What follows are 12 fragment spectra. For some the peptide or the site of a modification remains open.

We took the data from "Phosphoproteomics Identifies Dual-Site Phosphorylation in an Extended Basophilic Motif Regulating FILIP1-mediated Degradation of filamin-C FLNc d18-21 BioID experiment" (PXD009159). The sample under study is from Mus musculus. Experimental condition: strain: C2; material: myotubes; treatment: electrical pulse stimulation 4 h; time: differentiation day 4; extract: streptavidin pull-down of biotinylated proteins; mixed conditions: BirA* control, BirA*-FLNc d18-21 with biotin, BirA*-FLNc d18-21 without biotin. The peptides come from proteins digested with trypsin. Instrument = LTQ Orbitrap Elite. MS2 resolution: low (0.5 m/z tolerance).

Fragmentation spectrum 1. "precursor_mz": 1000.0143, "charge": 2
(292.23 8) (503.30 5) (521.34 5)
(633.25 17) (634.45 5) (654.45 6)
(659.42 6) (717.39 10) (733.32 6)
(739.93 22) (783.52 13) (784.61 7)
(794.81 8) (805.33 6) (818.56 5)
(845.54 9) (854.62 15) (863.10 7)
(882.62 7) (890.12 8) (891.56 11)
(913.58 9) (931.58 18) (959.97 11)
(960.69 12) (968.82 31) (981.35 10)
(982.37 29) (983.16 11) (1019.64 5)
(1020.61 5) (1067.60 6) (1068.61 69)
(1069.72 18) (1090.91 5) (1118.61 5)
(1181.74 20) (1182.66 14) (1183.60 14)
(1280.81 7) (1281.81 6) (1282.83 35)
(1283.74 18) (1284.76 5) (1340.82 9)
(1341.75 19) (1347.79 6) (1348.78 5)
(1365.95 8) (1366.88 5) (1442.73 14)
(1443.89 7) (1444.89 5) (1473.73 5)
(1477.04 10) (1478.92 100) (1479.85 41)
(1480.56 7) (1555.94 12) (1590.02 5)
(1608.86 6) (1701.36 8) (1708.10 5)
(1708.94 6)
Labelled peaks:
- 654.45: y6
- 783.52: y7 +E
- 882.62: y8 +V
- 1068.61: y10 +GE
- 1181.74: y11 +L
- 1282.83: y12 +T
- 1478.92: y14 +PV
- 739.93: y14^2+
- 1708.10: y16 +TQ
- 854.62: y16^2+
- 292.23: b2 +YQ
- 521.34: b4 +TQ
- 717.39: b6 +PV
- 818.56: b7 +T
- 931.58: b8 +L
- 1473.73: b13
- 1590.02: y15-NH3
- 845.54: y16-H2O^2+
- 503.30: b4-H2O
- 913.58: b8-H2O
- 1555.94: b14-NH3
- 960.69: a9
- 784.61: y7 13C
- 1069.72: y10 13C
- 1182.66: y11 13C
- 1283.74: y12 13C
- 1479.85: y14 13C
- 1708.94: y16 13C
Assignment: YQTQPVTLGEVEQVQSGK[Label:13C(6)15N(2)] (99%)
Elemental formula: C80[13C]6H139N21[15N]2O31
Calculated monoisotopic mass: 1998.0149 Da
Explained intensity: 60%
Cleavages seen: 9 of 17
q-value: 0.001

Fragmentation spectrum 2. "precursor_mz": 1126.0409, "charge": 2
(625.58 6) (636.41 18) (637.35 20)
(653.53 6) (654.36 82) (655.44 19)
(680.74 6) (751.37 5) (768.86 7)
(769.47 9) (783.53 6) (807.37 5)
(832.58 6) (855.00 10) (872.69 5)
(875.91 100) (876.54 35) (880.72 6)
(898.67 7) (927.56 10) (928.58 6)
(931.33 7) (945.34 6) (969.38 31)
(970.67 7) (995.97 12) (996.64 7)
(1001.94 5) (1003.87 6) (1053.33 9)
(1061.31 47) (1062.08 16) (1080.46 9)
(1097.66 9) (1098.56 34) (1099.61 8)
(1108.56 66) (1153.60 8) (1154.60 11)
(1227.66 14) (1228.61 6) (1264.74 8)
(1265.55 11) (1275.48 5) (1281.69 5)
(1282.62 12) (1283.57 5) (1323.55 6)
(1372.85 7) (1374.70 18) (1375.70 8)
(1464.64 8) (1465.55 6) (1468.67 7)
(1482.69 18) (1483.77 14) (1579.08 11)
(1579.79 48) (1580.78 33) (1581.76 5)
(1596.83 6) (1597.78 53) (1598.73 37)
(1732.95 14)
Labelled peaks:
- 654.36: y5
- 769.47: y6 +D
- 898.67: y7 +E
- 969.38: y8 +A
- 1098.56: y9 +E
- 1227.66: y10 +E
- 1374.70: y11 +F
- 875.91: y14^2+ +PLR[Label:13C(6)15N(4)]
- 1061.31: y17^2+ +NQE
- 1153.60: b9
- 1282.62: b10 +E
- 1482.69: b12 +AE
- 1597.78: b13 +D
- 636.41: y5-H2O
- 637.35: y5-NH3
- 751.37: y6-H2O
- 1080.46: y9-H2O
- 1732.95: y14-H2O
- 1264.74: b10-H2O
- 1265.55: b10-NH3
- 1464.64: b12-H2O
- 1579.79: b13-H2O
- 996.64: a8
- 655.44: y5 13C
- 1099.61: y9 13C
- 1228.61: y10 13C
- 1283.57: b10 13C
- 1375.70: y11 13C
- 1465.55: b12-H2O 13C
- 1483.77: b12 13C
- 1580.78: b13-H2O 13C
- 1598.73: b13 13C
Assignment: ENQEPLR[Label:13C(6)15N(4)]FEEAEDQVLER[Label:13C(6)15N(4)] (99%)
Elemental formula: C82[13C]12H147N19[15N]8O36
Calculated monoisotopic mass: 2250.0667 Da
Explained intensity: 69%
Cleavages seen: 9 of 17
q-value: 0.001

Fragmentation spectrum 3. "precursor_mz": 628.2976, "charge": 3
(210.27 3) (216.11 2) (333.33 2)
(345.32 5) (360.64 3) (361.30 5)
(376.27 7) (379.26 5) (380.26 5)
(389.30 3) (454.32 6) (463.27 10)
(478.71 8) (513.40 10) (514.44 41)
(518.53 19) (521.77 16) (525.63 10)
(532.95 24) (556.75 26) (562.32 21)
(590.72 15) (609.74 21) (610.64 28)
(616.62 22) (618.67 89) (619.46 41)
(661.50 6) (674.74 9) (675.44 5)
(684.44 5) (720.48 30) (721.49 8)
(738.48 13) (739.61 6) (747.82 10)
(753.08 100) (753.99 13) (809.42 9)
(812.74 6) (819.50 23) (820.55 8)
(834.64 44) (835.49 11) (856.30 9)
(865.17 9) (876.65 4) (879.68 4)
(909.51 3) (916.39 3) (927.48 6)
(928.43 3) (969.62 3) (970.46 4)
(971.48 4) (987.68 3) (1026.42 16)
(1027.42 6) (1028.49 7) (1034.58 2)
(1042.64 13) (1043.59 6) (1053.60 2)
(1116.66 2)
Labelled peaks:
- 389.30: y3 +FSK[Label:13C(6)15N(2)]
- 518.53: y4 +E
- 720.48: y6 +SD
- 819.50: y7 +V
- 478.71: y8^2+ +H
- 514.44: y9^2+ +A
- 753.08: y13^2+
- 834.64: y14^2+ +Y
- 556.75: y14^3+
- 590.72: y15^3+ +T
- 216.11: b2 +NT
- 379.26: b3 +Y
- 927.48: b8
- 532.95: b9^2+ +H
- 747.82: b13^2+
- 865.17: b15^2+ +FS
- 909.51: b8-H2O
- 721.49: y6 13C
- 820.55: y7 13C
- 928.43: b8 13C
Assignment: NTYPK[Label:13C(6)15N(2)]DEAHVSDEFSK[Label:13C(6)15N(2)] (99%)
Elemental formula: C69[13C]12H119N17[15N]4O30
Calculated monoisotopic mass: 1881.8716 Da
Explained intensity: 45%
Cleavages seen: 10 of 15
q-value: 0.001

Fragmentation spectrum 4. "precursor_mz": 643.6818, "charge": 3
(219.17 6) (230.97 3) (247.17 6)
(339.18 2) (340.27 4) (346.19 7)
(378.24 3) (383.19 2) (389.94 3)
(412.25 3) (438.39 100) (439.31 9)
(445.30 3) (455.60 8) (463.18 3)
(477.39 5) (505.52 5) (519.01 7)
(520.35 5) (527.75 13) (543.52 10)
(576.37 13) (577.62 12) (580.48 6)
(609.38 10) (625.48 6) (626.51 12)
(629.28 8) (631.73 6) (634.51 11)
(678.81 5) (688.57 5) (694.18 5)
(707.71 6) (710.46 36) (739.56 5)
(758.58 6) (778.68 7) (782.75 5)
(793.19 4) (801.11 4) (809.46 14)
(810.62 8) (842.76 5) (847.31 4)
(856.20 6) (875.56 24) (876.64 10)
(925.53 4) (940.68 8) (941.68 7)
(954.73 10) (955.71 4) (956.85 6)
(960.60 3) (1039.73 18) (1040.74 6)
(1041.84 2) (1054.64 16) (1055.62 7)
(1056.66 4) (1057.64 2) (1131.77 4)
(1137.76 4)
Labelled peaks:
- 340.27: y4
- 455.60: y5 +D
- 778.68: y8 +PLI
- 875.56: y9 +P
- 339.18: b3 +K[Label:13C(6)15N(2)]DS
- 739.56: b7
- 925.53: b8 +W
- 1054.64: b9 +E
- 527.75: b9^2+
- 576.37: b10^2+ +P
- 634.51: b6-H2O
- 438.39: b4 or y9^2+
- 876.64: y9 13C
- 1055.62: b9 13C
Assignment: K[Label:13C(6)15N(2)]DSVTLSWEPPLIDGGAK[Label:13C(6)15N(2)] (75%)

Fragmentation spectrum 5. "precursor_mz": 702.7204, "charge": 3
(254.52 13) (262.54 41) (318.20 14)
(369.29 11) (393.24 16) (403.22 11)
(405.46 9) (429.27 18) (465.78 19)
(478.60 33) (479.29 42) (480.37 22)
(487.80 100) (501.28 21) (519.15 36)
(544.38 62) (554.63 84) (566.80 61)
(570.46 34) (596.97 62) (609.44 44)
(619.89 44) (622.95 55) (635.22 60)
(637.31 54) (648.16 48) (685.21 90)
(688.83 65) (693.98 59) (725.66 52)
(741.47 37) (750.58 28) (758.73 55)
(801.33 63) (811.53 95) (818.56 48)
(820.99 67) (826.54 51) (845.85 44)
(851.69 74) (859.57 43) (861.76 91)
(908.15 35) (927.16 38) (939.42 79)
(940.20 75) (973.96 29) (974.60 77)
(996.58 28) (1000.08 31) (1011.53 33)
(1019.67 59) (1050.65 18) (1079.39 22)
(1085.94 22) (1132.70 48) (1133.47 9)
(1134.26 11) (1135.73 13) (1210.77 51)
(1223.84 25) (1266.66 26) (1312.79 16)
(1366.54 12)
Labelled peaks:
- 254.52: y2 +VK[Label:13C(6)15N(2)]
- 974.60: y8
- 544.38: y9^2+ +L
- 750.58: y13^2+
- 818.56: y14^2+ +K[Label:13C(6)15N(2)]
- 939.42: y16^2+ +EI
- 1019.67: b9
- 1132.70: b10 +L
- 566.80: b10^2+
- 688.83: b12^2+ +PF
- 927.16: b16^2+
- 501.28: b9-H2O^2+
Assignment: DIEIK[Label:13C(6)15N(2)]PSVELPFNTFNVK[Label:13C(6)15N(2)] (70%)

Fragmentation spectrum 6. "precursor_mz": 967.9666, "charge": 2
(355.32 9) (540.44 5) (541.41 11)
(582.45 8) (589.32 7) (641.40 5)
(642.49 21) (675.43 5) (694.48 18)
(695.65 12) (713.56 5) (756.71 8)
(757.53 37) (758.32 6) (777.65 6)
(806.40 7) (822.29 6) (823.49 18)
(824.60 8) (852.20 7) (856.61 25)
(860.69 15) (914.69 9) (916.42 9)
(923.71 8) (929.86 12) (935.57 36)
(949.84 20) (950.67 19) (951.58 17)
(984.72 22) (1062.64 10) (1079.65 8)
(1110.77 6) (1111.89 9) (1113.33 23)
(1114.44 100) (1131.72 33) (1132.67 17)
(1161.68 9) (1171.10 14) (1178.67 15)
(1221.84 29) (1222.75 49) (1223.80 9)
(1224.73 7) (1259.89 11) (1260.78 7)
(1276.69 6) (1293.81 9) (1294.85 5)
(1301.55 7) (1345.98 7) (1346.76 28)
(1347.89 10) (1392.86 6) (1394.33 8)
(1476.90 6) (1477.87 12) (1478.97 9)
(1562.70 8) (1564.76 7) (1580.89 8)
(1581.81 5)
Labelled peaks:
- 355.32: y3 +GLR[Label:13C(6)15N(4)]
- 541.41: y5 +SV
- 642.49: y6 +T
- 757.53: y7 +D
- 856.61: y8 +V
- 984.72: y9 +Q
- 1131.72: y10 +F
- 1259.89: y11 +Q
- 1346.76: y12 +S
- 1477.87: y13 +M
- 860.69: y15^2+ +NQ
- 589.32: b5
- 1079.65: b9
- 1178.67: b10 +V
- 1293.81: b11 +D
- 1580.89: b14 +TSV
- 1062.64: b9-NH3
- 1161.68: b10-NH3
- 1276.69: b11-NH3
- 1132.67: y10 13C
- 1260.78: y11 13C
- 1294.85: b11 13C
- 1347.89: y12 13C
- 1478.97: y13 13C
- 1581.81: b14 13C
Assignment: SQNQMSQFQVDTSVGLR[Label:13C(6)15N(4)] (99%)
Elemental formula: C73[13C]6H129N21[15N]4O29S
Calculated monoisotopic mass: 1933.9191 Da
Explained intensity: 39%
Cleavages seen: 11 of 16
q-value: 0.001

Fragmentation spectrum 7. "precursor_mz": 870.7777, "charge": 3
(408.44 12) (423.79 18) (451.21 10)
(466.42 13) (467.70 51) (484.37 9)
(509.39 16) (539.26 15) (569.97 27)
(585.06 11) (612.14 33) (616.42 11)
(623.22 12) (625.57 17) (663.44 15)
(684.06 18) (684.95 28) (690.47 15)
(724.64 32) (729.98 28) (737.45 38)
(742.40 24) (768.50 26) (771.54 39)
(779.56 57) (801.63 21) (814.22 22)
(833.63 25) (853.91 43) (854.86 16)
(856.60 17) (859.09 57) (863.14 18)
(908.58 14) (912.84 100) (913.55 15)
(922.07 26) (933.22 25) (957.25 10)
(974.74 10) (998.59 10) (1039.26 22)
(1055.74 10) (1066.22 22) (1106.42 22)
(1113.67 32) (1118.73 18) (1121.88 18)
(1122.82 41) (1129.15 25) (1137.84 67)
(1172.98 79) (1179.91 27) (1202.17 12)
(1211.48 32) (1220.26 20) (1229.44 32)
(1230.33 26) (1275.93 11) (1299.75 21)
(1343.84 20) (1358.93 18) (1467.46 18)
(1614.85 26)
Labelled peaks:
- 539.26: y5
- 768.50: y7 +DN
- 737.45: y13^2+
- 859.09: y15^2+ +EN
- 1113.67: y19^2+
- 779.56: b7
- 1137.84: b10 +DEN
- 922.07: b16^2+
- 1121.88: b20^2+
Assignment: DGVLLR[Label:13C(6)15N(4)]DDENLQMSFVDNVATLK[Label:13C(6)15N(2)] (30%)

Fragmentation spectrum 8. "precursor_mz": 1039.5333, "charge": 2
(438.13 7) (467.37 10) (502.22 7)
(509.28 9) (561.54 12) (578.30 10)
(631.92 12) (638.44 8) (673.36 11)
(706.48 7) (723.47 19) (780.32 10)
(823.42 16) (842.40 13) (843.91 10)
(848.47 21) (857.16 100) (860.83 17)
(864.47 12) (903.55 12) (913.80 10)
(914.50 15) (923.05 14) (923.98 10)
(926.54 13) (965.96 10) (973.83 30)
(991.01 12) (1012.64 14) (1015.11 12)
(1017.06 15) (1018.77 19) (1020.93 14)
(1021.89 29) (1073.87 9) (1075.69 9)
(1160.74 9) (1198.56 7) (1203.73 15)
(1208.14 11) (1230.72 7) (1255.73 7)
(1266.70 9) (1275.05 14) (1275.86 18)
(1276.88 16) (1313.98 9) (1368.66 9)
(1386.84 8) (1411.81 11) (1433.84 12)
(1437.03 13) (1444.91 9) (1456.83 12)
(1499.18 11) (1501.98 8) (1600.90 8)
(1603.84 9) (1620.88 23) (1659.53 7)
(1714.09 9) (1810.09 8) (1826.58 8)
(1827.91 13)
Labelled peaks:
- 578.30: y5
- 1018.77: y9
- 1075.69: y10 +G
- 1275.86: y12 +AE
- 638.44: y12^2+
- 1411.81: y13 +K[Label:13C(6)15N(2)]
- 706.48: y13^2+
- 857.16: y16^2+ +PGF
- 965.96: y18^2+ +SM
- 903.55: y8-H2O
- 502.22: b5-H2O
- 1368.66: b13-NH3
- 1810.09: b17-NH3
- 1276.88: y12 13C
Assignment: FSMPGFK[Label:13C(6)15N(2)]AEGPEVDVNLPK[Label:13C(6)15N(2)] (99%)
Elemental formula: C82[13C]12H144N18[15N]4O28S
Calculated monoisotopic mass: 2077.0525 Da
Explained intensity: 29%
Cleavages seen: 7 of 18
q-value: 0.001

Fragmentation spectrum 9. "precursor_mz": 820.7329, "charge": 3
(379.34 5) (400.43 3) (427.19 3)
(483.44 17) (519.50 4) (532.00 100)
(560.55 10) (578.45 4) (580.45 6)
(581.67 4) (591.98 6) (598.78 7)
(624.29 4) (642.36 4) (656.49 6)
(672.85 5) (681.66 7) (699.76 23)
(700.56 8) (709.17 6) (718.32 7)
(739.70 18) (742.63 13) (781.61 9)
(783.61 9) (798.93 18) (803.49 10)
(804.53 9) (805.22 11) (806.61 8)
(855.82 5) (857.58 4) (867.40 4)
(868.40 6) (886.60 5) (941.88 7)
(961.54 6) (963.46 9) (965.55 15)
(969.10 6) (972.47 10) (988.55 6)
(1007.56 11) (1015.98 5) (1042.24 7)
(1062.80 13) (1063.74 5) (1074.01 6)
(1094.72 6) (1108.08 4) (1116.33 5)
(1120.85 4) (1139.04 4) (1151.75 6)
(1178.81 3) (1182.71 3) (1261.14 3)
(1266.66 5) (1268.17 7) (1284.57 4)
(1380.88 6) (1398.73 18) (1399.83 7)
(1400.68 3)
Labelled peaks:
- 965.55: y9
- 483.44: y9^2+
- 1062.80: y10 +P
- 532.00: y10^2+
- 783.61: b7
- 1182.71: b12
- 591.98: b12^2+
- 642.36: b13^2+ +T
- 1398.73: b14 +D
- 699.76: b14^2+
- 739.70: b15-H2O^2+
- 1063.74: y10 13C
- 1399.83: b14 13C
Assignment: DLSDTDK[Label:13C(6)15N(2)]VGDGATDPPPSSAVELR[Label:13C(6)15N(4)] (90%)
Elemental formula: C89[13C]12H164N22[15N]6O42
Calculated monoisotopic mass: 2459.1783 Da
Explained intensity: 42%
Cleavages seen: 5 of 23
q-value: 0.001

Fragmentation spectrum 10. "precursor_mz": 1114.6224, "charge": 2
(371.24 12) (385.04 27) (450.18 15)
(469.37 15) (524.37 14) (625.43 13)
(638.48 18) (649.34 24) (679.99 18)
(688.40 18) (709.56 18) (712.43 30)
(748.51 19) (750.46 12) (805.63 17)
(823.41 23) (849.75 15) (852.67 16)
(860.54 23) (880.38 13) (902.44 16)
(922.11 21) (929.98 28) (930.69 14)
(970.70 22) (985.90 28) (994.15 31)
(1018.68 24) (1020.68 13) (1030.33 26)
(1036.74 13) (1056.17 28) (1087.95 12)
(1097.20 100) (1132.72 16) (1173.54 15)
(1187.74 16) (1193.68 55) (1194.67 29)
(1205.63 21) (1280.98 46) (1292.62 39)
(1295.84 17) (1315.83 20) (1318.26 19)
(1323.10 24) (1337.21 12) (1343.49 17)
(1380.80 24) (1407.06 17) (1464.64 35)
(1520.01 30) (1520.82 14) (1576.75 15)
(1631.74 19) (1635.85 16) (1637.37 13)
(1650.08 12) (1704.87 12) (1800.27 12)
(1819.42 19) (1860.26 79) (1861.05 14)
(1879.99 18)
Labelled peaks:
- 524.37: y5
- 880.38: y8 +QDL
- 1193.68: y11 +AEL
- 1292.62: y12 +V
- 1520.01: y14 +LN
- 929.98: y17^2+ +PLE
- 994.15: y18^2+ +Q
- 709.56: b6
- 1704.87: b15
- 450.18: b4-NH3
- 805.63: b7-NH3
- 1018.68: b9-NH3
- 1194.67: y11 13C
- 1520.82: y14 13C
Assignment: QIQPLELNVAELQDLLGQAK[Label:13C(6)15N(2)] (75%)

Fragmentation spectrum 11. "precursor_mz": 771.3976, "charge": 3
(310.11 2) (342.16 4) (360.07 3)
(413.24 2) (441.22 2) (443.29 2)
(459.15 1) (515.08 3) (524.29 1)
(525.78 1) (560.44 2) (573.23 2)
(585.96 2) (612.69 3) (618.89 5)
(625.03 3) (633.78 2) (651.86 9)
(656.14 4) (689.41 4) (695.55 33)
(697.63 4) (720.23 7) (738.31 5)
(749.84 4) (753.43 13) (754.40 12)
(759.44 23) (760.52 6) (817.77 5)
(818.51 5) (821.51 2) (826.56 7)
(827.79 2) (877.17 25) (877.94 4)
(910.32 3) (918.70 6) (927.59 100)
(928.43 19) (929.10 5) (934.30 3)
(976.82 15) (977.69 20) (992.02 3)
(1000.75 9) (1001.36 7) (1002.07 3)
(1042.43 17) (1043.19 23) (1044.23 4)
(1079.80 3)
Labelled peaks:
- 826.56: y13^2+
- 877.17: y14^2+ +T
- 927.59: y15^2+ +T
- 976.82: y16^2+ +V
- 651.86: y16^3+
- 1042.43: y17^2+ +M
- 695.55: y17^3+
- 360.07: b3 +EVM
- 560.44: b5 +VT
- 1079.80: b18^2+
- 753.43: y12-H2O^2+
- 342.16: b3-H2O
Assignment: EVMVTTQEQTHISHEQIR[Label:13C(6)15N(4)]K[Label:13C(6)15N(2)] (99%)
Elemental formula: C84[13C]12H160N24[15N]6O33S
Calculated monoisotopic mass: 2311.1709 Da
Explained intensity: 51%
Cleavages seen: 6 of 18
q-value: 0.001

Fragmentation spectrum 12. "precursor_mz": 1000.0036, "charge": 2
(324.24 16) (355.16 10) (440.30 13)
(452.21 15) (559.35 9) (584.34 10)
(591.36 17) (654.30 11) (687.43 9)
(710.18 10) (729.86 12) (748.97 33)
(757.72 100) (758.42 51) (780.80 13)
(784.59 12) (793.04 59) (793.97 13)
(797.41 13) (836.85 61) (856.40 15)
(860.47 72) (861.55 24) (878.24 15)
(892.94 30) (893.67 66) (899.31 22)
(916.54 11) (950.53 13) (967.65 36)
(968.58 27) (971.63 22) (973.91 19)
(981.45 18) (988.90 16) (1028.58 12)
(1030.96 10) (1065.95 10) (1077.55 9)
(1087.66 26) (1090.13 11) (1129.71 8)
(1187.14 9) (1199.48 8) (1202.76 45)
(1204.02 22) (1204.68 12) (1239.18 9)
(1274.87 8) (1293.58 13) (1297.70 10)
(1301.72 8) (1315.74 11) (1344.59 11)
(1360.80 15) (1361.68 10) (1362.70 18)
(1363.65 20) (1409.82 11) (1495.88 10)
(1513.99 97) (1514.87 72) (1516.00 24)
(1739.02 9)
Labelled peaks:
- 591.36: y4
- 860.47: y7 +GPD
- 1087.66: y9 +VQ
- 1202.76: y10 +D
- 1301.72: y11 +V
- 1513.99: y13 +PD
- 757.72: y13^2+
- 793.04: y14^2+ +A
- 836.85: y15^2+ +S
- 950.53: y17^2+ +DI
- 797.41: b8
- 1293.58: b13
- 971.63: y8-NH3
- 1495.88: y13-H2O
- 861.55: y7 13C
- 1514.87: y13 13C
Assignment: VDISAPDVDVQGPDWHLK[Label:13C(6)15N(2)] (99%)
Elemental formula: C83[13C]6H135N21[15N]2O29
Calculated monoisotopic mass: 1997.9938 Da
Explained intensity: 46%
Cleavages seen: 10 of 17
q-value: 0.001